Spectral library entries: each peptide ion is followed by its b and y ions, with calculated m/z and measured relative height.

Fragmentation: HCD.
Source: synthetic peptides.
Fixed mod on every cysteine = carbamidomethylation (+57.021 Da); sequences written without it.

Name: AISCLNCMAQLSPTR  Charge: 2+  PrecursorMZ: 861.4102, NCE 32
> 175.119 18 <y1>
> 185.128 22 <b2>
> 272.160 10 <b3>
> 373.219 53 <y3>
> 432.191 7 <b4>
> 460.251 70 <y4>
> 532.255 4 <y9++>
> 573.336 24 <y5>
> 659.318 6 <b6>
> 701.394 31 <y6>
> 772.431 58 <y7>
> 903.472 44 <y8>
> 1063.502 58 <y9>
> 1177.545 100 <y10>
> 1290.629 36 <y11>
> 1450.660 13 <y12>
> 1537.692 37 <y13>

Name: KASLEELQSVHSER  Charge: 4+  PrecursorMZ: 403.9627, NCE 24
> 175.119 20 <y1>
> 200.139 20 <b2>
> 264.630 30 <y4++>
> 281.475 3 <y7+++>
> 287.171 24 <b3>
> 304.162 5 <y2>
> 314.164 5 <y5++>
> 319.170 15 <y8+++>
> 357.680 79 <y6++>
> 391.194 39 <y3>
> 400.255 100 <b4>
> 421.709 77 <y7++>
> 478.251 82 <y8++>
> 528.253 62 <y4>
> 529.298 47 <b5>
> 542.773 61 <y9++>
> 607.294 8 <y10++>
> 627.321 18 <y5>
> 658.341 77 <b6>
> 714.353 58 <y6>
> 771.425 6 <b7>
> 842.411 11 <y7>

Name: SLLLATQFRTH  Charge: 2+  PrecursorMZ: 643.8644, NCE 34
> 156.077 14 <y1>
> 201.123 100 <b2>
> 257.124 5 <y2>
> 314.207 70 <b3>
> 344.680 1 <y5++>
> 395.204 8 <y6++>
> 413.226 7 <y3>
> 427.292 7 <b4>
> 430.722 8 <y7++>
> 487.264 9 <y8++>
> 498.329 2 <b5>
> 543.806 7 <y9++>
> 560.294 15 <y4>
> 688.353 15 <y5>
> 789.400 40 <y6>
> 860.437 62 <y7>
> 973.521 33 <y8>
> 1030.604 1 <b9>
> 1086.605 11 <y9>

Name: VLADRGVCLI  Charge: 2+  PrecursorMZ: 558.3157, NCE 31
> 132.102 18 <y1>
> 213.160 24 <b2>
> 245.186 20 <y2>
> 284.197 4 <b3>
> 405.217 4 <y3>
> 436.226 7 <b8++>
> 555.325 3 <b5>
> 612.346 4 <b6>
> 711.415 21 <b7>
> 717.408 4 <y6>
> 832.435 13 <y7>
> 871.445 37 <b8>
> 903.472 100 <y8>
> 984.530 18 <b9>
> 1016.556 20 <y9>

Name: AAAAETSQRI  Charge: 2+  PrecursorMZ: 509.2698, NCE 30
> 143.081 94 <b2>
> 214.119 70 <b3>
> 285.156 24 <b4>
> 288.203 8 <y2>
> 414.198 13 <b5>
> 416.262 9 <y3>
> 438.233 13 <y8++>
> 503.294 33 <y4>
> 604.341 100 <y5>
> 733.384 97 <y6>
> 804.421 98 <y7>
> 875.458 69 <y8>
> 946.495 8 <y9>

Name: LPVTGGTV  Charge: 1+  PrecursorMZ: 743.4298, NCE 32
> 211.144 100 <b2>
> 219.134 15 <y2>
> 276.155 8 <y3>
> 310.213 45 <b3>
> 411.260 56 <b4>
> 434.225 57 <y5>
> 468.282 17 <b5>
> 525.303 25 <b6>
> 533.293 5 <y6>
> 626.351 22 <b7>
> 630.346 87 <y7>

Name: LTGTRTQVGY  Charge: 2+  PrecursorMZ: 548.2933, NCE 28
> 182.081 59 <y1>
> 215.139 61 <b2>
> 239.103 100 <y2>
> 338.171 16 <y3>
> 373.208 2 <b4>
> 379.711 16 <b7++>
> 429.246 11 <b8++>
> 441.227 3 <y8++>
> 457.756 8 <b9++>
> 466.230 1 <y4>
> 491.751 7 <y9++>
> 529.309 4 <b5>
> 630.357 2 <b6>
> 723.378 3 <y6>
> 758.416 25 <b7>
> 824.426 3 <y7>
> 857.484 33 <b8>
> 881.448 63 <y8>
> 914.505 16 <b9>
> 982.495 24 <y9>